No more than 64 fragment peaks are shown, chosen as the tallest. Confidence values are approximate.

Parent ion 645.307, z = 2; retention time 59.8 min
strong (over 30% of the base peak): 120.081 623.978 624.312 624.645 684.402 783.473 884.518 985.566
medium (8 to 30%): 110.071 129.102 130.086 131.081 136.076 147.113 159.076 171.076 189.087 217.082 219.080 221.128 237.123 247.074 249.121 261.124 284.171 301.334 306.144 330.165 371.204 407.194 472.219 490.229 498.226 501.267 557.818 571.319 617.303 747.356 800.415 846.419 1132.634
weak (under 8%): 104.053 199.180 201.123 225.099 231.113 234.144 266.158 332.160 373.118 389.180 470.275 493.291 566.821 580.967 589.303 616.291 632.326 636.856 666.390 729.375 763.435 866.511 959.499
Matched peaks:
y1: 147.113
y5: 501.267
y6: 616.291
y7: 729.375
y8: 800.415
b2: 247.074
y1-18: 129.102
y1-17: 130.086
b4-18: 373.118
a2: 219.080
imm M: 104.053
Potential peptides: {"DMGSVALDPEAGK": "90%"}
Chemical formula: C53H88N14O21S
Cleavages seen: 6 of 12
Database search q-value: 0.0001
Species: Mus musculus
Neutral mass: 1288.599 Da
Order not shown by the fragments: D1-M2, G3-V5, P9-G12
Probably mixed in: SAFTTVLTVSHK (2+), giving b2 159.076, y2 284.171, b3 306.144, y3 371.204, b4 407.194, y4 470.275, y5 571.319, y6 684.402, y7 783.473, y8 884.518, y9 985.566, y10 1132.634

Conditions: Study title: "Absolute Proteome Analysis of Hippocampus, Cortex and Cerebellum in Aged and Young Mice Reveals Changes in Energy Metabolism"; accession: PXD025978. Source organism: Mus musculus. Conditions of this sample: strain: C57BL/10J; extract: SDS lysate, MED FASP LysC and trypsin digest. Digestion: trypsin. Tandem mass spectra were obtained on Q Exactive HF by means of HCD fragmentation.